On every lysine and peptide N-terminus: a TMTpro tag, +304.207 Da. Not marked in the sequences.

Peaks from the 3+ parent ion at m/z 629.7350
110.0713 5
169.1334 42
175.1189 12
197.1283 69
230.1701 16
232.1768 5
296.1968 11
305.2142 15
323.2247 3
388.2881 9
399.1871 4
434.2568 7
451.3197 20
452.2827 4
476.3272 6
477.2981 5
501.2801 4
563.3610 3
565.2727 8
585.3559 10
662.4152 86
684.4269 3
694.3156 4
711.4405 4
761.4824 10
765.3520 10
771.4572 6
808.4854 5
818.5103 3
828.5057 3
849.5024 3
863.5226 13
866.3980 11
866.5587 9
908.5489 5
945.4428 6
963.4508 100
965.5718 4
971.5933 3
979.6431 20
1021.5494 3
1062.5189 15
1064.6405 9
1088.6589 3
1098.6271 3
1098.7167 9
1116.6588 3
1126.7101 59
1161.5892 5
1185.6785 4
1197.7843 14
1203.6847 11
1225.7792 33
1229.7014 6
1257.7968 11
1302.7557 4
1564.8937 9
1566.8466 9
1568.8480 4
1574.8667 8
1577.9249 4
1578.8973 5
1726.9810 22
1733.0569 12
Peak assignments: {"662.42": "y3", "1126.71": "b4", "1225.78": "b5", "979.64": "b3", "451.32": "y1", "305.21": "whole tag", "1197.78": "a5", "761.48": "y4", "1098.72": "a4", "866.56": "b2", "434.26": "b1", "908.55": "y5"}
Top candidate: EKIFVPNK
Confidence in the match: 99%
Monoisotopic mass: 1886.1811 Da
Share of listed intensity explained: 35%
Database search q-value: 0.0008
From protein: Collagen alpha-1(XII) chain (Col12a1, Q60847)
Neutral mass: 1886.183 Da
Order not fixed by the main ion series: P6-N7

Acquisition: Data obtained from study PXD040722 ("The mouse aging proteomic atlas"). This sample is of Mus musculus origin. Sample conditions: strain: C57BL/6J; genotype: wild type; mixed in run: ages 6, 15, 24 and 30 months. Enzyme used for proteolysis: trypsin. Measured on Orbitrap Fusion Lumos.